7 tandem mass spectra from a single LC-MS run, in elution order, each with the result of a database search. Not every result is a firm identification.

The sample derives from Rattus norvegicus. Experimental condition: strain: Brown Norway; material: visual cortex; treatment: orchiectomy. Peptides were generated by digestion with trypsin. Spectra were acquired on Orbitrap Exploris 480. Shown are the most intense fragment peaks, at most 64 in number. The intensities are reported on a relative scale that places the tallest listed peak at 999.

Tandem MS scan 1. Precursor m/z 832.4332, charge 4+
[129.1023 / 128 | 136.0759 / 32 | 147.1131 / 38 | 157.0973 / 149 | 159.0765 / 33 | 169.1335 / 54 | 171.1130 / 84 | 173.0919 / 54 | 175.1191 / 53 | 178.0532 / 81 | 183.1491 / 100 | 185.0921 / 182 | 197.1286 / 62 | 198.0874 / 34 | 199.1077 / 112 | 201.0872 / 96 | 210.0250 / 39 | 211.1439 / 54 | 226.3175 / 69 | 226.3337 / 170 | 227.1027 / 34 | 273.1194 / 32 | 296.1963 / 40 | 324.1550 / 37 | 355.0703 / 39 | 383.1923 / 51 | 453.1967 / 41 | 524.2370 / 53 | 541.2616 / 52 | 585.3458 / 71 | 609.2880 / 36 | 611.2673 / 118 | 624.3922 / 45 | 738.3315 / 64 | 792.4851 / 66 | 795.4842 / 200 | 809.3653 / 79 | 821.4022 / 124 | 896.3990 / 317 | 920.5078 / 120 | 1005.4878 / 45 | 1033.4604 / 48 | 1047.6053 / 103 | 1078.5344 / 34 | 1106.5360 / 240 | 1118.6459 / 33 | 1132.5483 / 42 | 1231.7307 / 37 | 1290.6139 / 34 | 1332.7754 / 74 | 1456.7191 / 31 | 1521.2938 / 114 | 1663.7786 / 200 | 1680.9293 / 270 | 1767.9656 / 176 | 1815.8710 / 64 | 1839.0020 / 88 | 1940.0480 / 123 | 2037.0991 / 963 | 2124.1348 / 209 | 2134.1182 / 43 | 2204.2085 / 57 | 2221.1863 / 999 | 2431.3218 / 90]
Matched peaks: y1 (175.1191), y5 (624.3922), y7 (792.4851), y10 (1047.6053), y11 (1118.6459), y12 (1231.7307), y13 (1332.7754), y16 (1680.9293), y17 (1767.9656), y18 (1839.0020), y19 (1940.0480), y20 (2037.0991), y21 (2124.1348), y22 (2221.1863), y24 (2431.3218), y30++ (1521.2938), b2 (199.1077), b4 (383.1923), b6 (609.2880), b7 (738.3315), b8 (809.3653), b9 (896.3990), b11 (1106.5360), b13 (1290.6139), a2 (171.1130), int(PS-CO) (157.0973), int(AS) (159.0765), int(PV-CO) (169.1335), int(TA) (173.0919), int(PL-CO) (183.1491), int(PS) (185.0921), int(PV) (197.1286), int(EA) (201.0872), int(PL) (211.1439), int(PE) (227.1027), int(PPE) (324.1550), int(PPEE) (453.1967), int(PPEEA) (524.2370), int(PSPTAS) (541.2616), int(PPEEAS) (611.2673)
Peptide candidates:
- TPSPPEEASPLPSPTASPNHTLAPASPAPVRPR | 0.99
Chemical formula: C146H232N42O47
Calculated monoisotopic mass: 3325.7055 Da
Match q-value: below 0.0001
Measured neutral mass: 3325.704 Da
Order taken from the database: T1-P2, P5-E6, P10-L11, P18-H20, P24-S26, P27-A28, P29-P32

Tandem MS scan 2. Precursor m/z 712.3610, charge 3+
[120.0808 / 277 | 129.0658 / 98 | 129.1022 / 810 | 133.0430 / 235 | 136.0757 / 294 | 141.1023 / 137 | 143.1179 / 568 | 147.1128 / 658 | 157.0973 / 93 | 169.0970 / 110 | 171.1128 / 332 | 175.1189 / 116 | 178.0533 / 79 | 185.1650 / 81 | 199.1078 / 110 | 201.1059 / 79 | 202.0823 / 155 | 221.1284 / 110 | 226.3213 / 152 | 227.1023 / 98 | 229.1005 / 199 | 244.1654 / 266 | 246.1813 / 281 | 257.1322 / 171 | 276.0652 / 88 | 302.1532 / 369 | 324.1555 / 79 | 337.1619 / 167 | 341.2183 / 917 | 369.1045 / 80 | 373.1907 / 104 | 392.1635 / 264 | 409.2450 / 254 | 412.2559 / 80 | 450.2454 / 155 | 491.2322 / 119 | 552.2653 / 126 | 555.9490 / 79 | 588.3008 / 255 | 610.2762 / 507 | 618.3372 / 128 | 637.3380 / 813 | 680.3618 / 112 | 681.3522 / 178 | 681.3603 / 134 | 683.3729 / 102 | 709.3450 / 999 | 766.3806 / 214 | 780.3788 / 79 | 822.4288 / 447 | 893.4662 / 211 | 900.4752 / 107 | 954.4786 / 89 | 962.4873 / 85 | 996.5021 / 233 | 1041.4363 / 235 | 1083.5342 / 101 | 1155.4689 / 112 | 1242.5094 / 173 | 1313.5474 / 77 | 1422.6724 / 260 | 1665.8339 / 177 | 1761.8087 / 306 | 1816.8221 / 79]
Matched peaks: y1 (147.1128), y2 (244.1654), y3 (341.2183), y4 (412.2559), y7 (683.3729), y10 (996.5021), y11 (1083.5342), y16 (1665.8339), b2 (171.1128), b3 (302.1532), b4 (373.1907), y1-H2O (129.1022), a2 (143.1179), int(PPE) (324.1555), int(PPEID) (552.2653), int(PPEIDK) (680.3618)
Peptide candidates:
- GIMAPPEIDKSPSEGDVAPPK | 0.99
Chemical formula: C93H151N23O32S
Calculated monoisotopic mass: 2134.0616 Da
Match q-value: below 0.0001
Measured neutral mass: 2134.061 Da
Order taken from the database: G1-I2, P6-K10, P12-E14, G15-V17
Likely also present: QAHLC[Carbamidomethyl]VLASNC[Carbamidomethyl]DEPMYVK, 3+, precursor 712.33. Ions: y2 (246.1813), b3 (337.1619), y3 (409.2450), b4 (450.2454), b5 (610.2762), y5 (637.3380), b6 (709.3450), y6 (766.3806), b7 (822.4288), b8 (893.4662), y8 (1041.4363), y10 (1242.5094), y11 (1313.5474)

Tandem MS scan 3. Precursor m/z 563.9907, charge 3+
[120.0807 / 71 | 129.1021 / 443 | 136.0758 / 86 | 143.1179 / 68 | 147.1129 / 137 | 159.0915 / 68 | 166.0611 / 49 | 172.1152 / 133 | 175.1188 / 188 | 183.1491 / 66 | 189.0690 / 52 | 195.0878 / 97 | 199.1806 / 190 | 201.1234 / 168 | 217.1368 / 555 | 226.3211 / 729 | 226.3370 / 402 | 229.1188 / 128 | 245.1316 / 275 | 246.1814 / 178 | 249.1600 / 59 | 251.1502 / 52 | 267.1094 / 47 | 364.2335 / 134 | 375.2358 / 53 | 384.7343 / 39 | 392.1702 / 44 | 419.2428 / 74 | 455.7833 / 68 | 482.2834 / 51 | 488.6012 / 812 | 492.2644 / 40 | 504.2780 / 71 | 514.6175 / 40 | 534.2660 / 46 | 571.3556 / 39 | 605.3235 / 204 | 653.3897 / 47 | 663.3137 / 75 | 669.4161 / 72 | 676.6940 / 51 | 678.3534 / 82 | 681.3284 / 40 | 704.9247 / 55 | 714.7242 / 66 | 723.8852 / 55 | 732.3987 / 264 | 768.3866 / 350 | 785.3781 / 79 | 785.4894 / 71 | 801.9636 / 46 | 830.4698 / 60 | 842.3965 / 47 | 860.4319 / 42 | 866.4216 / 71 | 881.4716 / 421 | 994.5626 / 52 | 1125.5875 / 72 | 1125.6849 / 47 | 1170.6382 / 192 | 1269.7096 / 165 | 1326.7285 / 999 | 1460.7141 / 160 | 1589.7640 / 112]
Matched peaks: y1 (175.1188), y6 (669.4161), y8++ (455.7833), y10 (1170.6382), y11 (1269.7096), y12 (1326.7285), y13++ (732.3987), y13+++ (488.6012), b3 (364.2335), y4-NH3 (482.2834), y13-NH3++ (723.8852), a2 (199.1806)
Peptide candidates:
- LLHGVMEQLGIARPR | 0.99
Chemical formula: C74H128N24O19S
Calculated monoisotopic mass: 1688.9508 Da
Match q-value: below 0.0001
Measured neutral mass: 1688.950 Da
Order taken from the database: M6-E7, Q8-L9, G10-P14
Likely also present: MLLYTEVTR, 2+, precursor 563.30. Ions: b2 (245.1316), y3 (375.2358), y4 (504.2780), y5 (605.3235), y6 (768.3866), y7 (881.4716), y8 (994.5626)

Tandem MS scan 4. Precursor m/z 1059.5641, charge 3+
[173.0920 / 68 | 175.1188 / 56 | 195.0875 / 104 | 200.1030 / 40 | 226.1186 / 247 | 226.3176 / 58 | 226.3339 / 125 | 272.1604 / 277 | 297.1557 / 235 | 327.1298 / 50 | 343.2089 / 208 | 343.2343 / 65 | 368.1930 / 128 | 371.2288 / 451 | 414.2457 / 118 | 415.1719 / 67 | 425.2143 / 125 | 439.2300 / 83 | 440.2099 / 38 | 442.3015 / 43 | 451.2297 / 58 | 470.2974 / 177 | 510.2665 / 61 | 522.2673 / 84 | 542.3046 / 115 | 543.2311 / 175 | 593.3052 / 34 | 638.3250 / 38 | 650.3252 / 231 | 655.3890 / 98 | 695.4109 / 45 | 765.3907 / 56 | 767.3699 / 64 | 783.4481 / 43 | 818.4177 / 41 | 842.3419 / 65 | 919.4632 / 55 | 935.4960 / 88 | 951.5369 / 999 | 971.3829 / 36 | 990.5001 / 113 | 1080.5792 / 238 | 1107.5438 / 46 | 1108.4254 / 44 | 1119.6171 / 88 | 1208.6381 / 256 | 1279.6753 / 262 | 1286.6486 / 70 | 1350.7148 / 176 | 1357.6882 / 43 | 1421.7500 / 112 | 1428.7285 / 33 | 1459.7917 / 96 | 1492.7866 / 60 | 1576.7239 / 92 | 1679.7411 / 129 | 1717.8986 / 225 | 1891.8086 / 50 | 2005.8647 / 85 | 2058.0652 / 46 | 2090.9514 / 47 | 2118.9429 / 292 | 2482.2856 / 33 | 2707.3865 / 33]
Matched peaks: y1 (175.1188), y3 (343.2089), y4 (414.2457), y5 (542.3046), y6 (655.3890), y7 (783.4481), y9 (951.5369), y10 (1080.5792), y11 (1208.6381), y12 (1279.6753), y13 (1350.7148), y14 (1421.7500), y15 (1492.7866), y17 (1717.8986), y21 (2058.0652), y25 (2482.2856), y27 (2707.3865), b2 (173.0920), b3 (272.1604), b4 (371.2288), b5 (470.2974), b7 (695.4109), b11 (1119.6171), b15 (1459.7917), a4 (343.2343), a5 (442.3015), int(QA) (200.1030), int(PQ) (226.1186), int(PQA) (297.1557), int(AQPA) (368.1930), int(QPQA) (425.2143), int(PQAAA) (439.2300), int(PQPQ) (451.2297), int(PQAAAA) (510.2665), int(PQPQA) (522.2673), int(PQAQPA) (593.3052), int(PQPQAQ) (650.3252)
Peptide candidates:
- TAVVVPQPQAQPATAPQAAAAQEPAQIQAPAR | 0.99
Chemical formula: C138H226N42O44
Calculated monoisotopic mass: 3175.6738 Da
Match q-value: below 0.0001
Measured neutral mass: 3175.670 Da
Order taken from the database: T1-A2, P6-Q7, P8-Q11, P12-A15, P16-Q17, P24-A25, P30-A31

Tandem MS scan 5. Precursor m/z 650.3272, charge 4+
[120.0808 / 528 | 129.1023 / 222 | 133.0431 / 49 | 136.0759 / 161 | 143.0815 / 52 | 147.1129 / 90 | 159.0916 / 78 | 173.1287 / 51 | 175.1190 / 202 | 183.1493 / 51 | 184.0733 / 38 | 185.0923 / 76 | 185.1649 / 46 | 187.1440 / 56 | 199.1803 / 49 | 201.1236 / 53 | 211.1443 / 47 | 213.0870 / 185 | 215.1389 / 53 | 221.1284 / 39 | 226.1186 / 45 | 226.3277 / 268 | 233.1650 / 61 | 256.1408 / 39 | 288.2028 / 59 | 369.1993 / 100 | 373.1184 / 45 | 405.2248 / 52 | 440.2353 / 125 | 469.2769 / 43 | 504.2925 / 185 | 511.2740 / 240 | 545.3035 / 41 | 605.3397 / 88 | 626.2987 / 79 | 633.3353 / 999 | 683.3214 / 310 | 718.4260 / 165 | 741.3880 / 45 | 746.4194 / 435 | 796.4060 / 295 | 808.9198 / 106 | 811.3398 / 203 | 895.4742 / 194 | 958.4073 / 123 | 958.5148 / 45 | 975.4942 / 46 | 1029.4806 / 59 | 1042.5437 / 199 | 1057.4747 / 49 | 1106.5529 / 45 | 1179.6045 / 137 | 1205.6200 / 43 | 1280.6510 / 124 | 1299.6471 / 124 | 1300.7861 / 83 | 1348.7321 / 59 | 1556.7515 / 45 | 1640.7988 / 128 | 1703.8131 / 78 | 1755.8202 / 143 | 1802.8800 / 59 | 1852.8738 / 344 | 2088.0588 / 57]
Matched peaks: y1 (175.1190), y3 (369.1993), y4 (440.2353), y5 (511.2740), y5++ (256.1408), y6 (626.2987), y7 (683.3214), y8 (796.4060), y9 (895.4742), y10 (1042.5437), y11 (1179.6045), y12 (1280.6510), y15 (1640.7988), y16 (1755.8202), y17 (1852.8738), b3 (405.2248), b4 (504.2925), b5 (633.3353), b6 (746.4194), b13 (1556.7515), b14 (1703.8131), b15 (1802.8800), b20-H2O++ (1106.5529), a5 (605.3397), a6 (718.4260), precursor++ (1299.6471), int(AA) (143.0815), int(TV-CO) (173.1287), int(LP-CO) (183.1493), int(PD-CO) (185.0923), int(LT-CO) (187.1440), int(TV) (201.1236), int(LP) (211.1443), int(PD) (213.0870), int(LT) (215.1389), int(PDC[Carbamidomethyl]) (373.1184), imm. F (120.0808), imm. C(cam) (133.0431)
Peptide candidates:
- RFTVELPDC[Carbamidomethyl]SLTHFVLGDAAGHR | 0.99
Chemical formula: C114H176N34O34S
Calculated monoisotopic mass: 2597.2809 Da
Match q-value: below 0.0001
Measured neutral mass: 2597.280 Da
Order taken from the database: R1-T3, C9-L11, G21-H22

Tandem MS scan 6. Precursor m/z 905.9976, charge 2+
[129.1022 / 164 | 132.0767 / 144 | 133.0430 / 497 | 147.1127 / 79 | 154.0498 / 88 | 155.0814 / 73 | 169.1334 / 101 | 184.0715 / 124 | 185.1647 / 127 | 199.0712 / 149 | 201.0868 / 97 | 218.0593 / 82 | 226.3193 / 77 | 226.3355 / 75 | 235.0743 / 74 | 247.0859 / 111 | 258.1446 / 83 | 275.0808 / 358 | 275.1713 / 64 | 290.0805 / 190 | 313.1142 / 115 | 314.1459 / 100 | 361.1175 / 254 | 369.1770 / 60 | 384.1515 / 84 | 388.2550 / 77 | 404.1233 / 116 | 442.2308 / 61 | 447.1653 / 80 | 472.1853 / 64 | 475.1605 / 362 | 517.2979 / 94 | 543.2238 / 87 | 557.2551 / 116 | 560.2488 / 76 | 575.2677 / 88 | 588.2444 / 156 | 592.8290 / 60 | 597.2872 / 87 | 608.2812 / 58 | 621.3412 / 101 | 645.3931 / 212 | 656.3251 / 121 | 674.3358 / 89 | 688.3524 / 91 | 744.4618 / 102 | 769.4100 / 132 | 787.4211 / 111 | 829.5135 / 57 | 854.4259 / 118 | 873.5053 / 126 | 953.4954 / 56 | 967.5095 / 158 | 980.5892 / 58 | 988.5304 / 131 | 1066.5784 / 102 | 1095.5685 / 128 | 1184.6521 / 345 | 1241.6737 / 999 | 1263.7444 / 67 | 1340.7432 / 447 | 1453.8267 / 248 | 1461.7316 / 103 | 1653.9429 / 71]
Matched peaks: y7 (829.5135), b11 (1095.5685), a3 (258.1446)
Peptide candidates:
- GIDEGPDGLKLISDIIR | 0.60
Measured neutral mass: 1809.981 Da
Likely also present: GGC[Carbamidomethyl]EAIVDTGTSLLVGPVDEVKELQK, 3+, precursor 905.47. Ions: y1 (147.1127), b3 (275.0808), y2 (275.1713), y3 (388.2550), b4 (404.1233), b5 (475.1605), y4 (517.2979), b6 (588.2444), y5 (645.3931), y6 (744.4618), y7 (873.5053), y8 (988.5304), y10 (1184.6521), y11 (1241.6737), y12 (1340.7432), y13 (1453.8267), y15 (1653.9429)

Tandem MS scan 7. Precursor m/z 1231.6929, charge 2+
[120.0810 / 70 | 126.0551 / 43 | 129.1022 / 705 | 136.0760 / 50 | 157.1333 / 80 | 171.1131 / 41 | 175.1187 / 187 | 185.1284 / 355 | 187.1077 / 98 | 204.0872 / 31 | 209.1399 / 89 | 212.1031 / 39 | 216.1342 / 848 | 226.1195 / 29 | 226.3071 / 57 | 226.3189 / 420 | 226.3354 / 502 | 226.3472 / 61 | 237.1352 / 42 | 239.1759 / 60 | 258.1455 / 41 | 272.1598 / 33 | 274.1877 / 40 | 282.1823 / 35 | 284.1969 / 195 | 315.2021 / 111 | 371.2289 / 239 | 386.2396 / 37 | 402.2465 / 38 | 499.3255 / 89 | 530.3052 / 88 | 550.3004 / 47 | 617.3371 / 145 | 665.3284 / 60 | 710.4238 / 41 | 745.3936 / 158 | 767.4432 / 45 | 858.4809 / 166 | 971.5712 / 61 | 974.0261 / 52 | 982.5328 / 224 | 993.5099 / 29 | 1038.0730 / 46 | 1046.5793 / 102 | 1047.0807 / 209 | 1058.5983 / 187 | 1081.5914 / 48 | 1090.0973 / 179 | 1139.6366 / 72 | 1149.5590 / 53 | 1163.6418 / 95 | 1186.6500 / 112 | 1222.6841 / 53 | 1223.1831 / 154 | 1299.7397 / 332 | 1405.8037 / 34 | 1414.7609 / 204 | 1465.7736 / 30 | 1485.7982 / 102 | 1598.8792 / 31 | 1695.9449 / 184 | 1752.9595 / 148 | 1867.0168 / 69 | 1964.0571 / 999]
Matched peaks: y1 (175.1187), y2 (274.1877), y3 (402.2465), y5 (530.3052), y6 (617.3371), y7 (745.3936), y8 (858.4809), y9 (971.5712), y10 (1058.5983), y11 (1186.6500), y12 (1299.7397), y13 (1414.7609), y14 (1485.7982), y15 (1598.8792), y16 (1695.9449), y17 (1752.9595), y18 (1867.0168), y19 (1964.0571), y19++ (982.5328), y20++ (1046.5793), y21++ (1090.0973), y22++ (1139.6366), b2 (185.1284), b3 (284.1969), b4 (371.2289), b5 (499.3255), b7 (710.4238), b8 (767.4432), b12 (1163.6418), y19-NH3++ (974.0261), y20-NH3++ (1038.0730), y21-NH3++ (1081.5914), a2 (157.1333), precursor-H2O++ (1222.6841), precursor-NH3++ (1223.1831), int(AV) (171.1131), int(VS) (187.1077), int(PN) (212.1031), int(SK) (216.1342), int(AVS) (258.1455), int(PLA) (282.1823), int(VSK) (315.2021), int(AVSK) (386.2396), int(PNGPLA) (550.3004), y20++ isotope (1047.0807)
Peptide candidates:
- IAVSKPNGPLADLQSLLQSGAQVR | 0.99
Chemical formula: C107H184N32O34
Calculated monoisotopic mass: 2461.3653 Da
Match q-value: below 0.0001
Measured neutral mass: 2461.371 Da
Order taken from the database: I1-A2, G20-A21